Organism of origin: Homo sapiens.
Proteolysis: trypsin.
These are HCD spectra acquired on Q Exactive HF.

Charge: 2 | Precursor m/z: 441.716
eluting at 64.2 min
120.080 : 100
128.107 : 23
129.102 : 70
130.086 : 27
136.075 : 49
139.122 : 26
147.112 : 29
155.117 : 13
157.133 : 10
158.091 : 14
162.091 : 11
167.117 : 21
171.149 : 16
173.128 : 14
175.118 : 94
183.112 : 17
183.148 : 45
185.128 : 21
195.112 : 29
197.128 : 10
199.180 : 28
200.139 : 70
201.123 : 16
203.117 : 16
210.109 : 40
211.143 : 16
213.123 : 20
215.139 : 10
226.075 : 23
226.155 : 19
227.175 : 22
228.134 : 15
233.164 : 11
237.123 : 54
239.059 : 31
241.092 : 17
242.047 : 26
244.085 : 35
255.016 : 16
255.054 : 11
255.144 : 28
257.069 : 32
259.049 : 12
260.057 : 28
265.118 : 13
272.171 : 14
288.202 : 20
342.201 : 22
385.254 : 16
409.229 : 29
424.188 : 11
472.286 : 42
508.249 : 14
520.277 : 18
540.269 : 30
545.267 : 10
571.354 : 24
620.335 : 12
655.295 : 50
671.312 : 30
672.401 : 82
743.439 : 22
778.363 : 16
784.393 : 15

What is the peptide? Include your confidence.
NIDMPHR (prob. 95%)

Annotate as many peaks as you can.
y1 = 175.118, a2 = 200.139, y5 = 655.295, y4 = 540.269, y3 = 409.229, b2 = 228.134, y1-NH3 = 158.091

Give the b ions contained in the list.
b2.

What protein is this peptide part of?
Protein kinase C delta type (PRKCD, Q05655), residues 226 to 232.

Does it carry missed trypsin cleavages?
No, none.

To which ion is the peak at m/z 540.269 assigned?
The peak at m/z 540.269 belongs to y4, i.e. the last 4 residues (MPHR), charge 1+.